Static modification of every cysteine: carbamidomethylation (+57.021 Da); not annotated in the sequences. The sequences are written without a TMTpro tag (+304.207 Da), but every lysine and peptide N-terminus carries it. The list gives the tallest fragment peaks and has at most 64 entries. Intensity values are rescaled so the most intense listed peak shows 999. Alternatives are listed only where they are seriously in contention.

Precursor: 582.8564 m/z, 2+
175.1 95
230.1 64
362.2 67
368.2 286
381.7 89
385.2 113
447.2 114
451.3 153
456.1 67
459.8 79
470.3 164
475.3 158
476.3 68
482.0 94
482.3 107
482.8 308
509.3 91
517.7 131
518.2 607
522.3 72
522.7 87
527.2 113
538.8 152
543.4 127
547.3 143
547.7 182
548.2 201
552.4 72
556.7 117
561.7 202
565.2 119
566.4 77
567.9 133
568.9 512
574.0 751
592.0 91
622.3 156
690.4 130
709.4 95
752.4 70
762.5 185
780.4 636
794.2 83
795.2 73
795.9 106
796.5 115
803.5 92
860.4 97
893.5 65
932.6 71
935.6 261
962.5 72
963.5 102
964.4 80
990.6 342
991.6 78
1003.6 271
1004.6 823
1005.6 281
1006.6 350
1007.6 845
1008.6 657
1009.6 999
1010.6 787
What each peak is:
m/z 175.1: y1
m/z 385.2: y3
m/z 456.1: y4
m/z 543.4: y5
m/z 690.4: y6
m/z 803.5: y7
m/z 362.2: b1
m/z 475.3: b2
m/z 622.3: b3
m/z 709.4: b4
m/z 780.4: b5
m/z 990.6: b7
m/z 368.2: y3-NH3
m/z 762.5: b5-H2O
m/z 447.2: a2
m/z 752.4: a5
m/z 962.5: a7
m/z 574.0: precursor-H2O^2
m/z 476.3: b2+i
m/z 991.6: b7+i
Peptide matches: {"GLFSAPLR": 0.99}
Formula: C48[13C]7H90N12[15N]2O13; Share of listed intensity explained: 27%; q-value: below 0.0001; Organism: Streptomyces formicae; Order taken from the database: P6-L7

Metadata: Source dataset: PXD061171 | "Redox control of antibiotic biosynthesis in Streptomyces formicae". Material from Streptomyces formicae was analysed. Sample details: material: whole-cell biomass; medium: SFM agar; time: 5 days growth. Protease: trypsin. MS instrument: Orbitrap Eclipse | fragmentation: CID. Fragments were measured at unit resolution, so match them within 0.5 m/z.